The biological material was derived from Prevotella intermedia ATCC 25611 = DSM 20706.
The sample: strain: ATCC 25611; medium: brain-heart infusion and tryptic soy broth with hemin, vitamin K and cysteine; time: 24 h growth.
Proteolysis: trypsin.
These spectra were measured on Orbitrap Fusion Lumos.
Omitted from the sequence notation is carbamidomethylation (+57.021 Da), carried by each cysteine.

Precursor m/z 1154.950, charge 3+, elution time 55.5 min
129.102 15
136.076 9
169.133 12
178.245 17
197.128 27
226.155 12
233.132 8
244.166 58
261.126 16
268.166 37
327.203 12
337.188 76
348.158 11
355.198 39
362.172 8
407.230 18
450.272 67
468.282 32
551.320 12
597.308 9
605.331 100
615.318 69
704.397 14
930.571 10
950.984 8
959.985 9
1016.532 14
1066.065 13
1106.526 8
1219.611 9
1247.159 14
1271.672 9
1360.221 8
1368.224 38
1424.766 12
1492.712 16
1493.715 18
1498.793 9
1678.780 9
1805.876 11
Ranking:
* [Delta:H(2)C(2)]-LGASLM[Oxidation]IPVDEFNRFTISADANKLLVPTYPK (40%)
Measured neutral mass: 3461.828 Da
Peaks accounted for:
129.102 y1-18
136.076 immonium Y
169.133 a2
197.128 b2
226.155 y2-18
233.132 int LM[Oxidation]-28
244.166 y2
261.126 int LM[Oxidation]
268.166 b3
327.203 a4
337.188 b4-18
348.158 int SLM[Oxidation]
355.198 b4
362.172 int PTY
407.230 y3
450.272 b5-18
468.282 b5
551.320 b6-64
597.308 b6-18
605.331 y5
615.318 b6
704.397 y6
930.571 y8
1368.224 y24^2
1424.766 y25^2